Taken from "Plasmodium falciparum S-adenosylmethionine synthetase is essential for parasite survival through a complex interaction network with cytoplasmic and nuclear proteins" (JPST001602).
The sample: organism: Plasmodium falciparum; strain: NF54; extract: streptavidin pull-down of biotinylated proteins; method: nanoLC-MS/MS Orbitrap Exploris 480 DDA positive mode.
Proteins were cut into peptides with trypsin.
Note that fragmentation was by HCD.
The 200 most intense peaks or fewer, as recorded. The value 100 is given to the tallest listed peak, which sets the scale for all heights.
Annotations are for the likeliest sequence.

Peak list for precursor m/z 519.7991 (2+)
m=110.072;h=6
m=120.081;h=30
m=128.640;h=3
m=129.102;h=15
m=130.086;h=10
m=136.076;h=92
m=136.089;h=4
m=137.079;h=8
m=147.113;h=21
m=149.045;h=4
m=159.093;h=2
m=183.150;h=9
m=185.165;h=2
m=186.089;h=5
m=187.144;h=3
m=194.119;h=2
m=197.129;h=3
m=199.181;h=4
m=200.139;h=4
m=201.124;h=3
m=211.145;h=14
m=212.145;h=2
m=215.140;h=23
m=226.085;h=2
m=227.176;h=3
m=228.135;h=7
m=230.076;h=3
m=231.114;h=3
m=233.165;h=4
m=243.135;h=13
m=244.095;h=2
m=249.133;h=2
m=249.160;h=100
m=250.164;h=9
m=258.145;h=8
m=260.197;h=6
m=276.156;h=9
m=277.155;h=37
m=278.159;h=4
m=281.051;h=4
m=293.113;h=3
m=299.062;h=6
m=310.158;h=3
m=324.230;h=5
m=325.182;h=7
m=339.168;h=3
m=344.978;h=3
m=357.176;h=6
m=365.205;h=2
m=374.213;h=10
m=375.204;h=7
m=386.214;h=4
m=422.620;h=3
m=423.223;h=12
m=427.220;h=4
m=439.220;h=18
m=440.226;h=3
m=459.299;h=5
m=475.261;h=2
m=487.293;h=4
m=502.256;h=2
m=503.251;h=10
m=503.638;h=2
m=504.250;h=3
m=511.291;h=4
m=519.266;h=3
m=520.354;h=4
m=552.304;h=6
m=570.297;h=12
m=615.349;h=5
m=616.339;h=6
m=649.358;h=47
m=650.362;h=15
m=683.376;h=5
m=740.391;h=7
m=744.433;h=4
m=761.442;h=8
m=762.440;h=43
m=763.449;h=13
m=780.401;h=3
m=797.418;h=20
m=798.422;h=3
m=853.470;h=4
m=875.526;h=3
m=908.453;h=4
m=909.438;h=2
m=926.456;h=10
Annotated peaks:
y1 +K 147.113
y2 +E 276.156
y3 +Y 439.220
y4 +L 552.304
y5 +P 649.358
y5^2 325.182
y6 +L 762.440
y7 +I 875.526
b2 +YI 277.155
b4 +LP 487.293
y1-H2O 129.102
y1-NH3 130.086
y2-H2O 258.145
y6-H2O 744.433
a2 249.160
a4 459.299
int(LP-CO) 183.150
int(IL-CO) 199.181
int(LP) 211.145
int(IL) 227.176
int(YE) 293.113
int(ILP) 324.230
int(PLYE) 503.251
Y immonium 136.076
Y immonium isotope 137.079
a2 isotope 250.164
b2 isotope 278.159
y3 isotope 440.226
y5 isotope 650.362
y6 isotope 763.449
ID: YILPLYEK
Estimated probability: 99%
Mods: none; Formula: C52H79N9O13; Theoretical neutral mass: 1037.5797 Da; Error: +3.8 ppm; Explained intensity: 63%; Cleavages seen: 7 of 7; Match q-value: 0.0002; Observed mass: 1037.584 Da
Probable second peptide in the scan: LENLFFEK (2+, m/z 520.28): b2 243.135, b3 357.176, y3 423.223, y4 570.297, y5 683.376, y6 797.418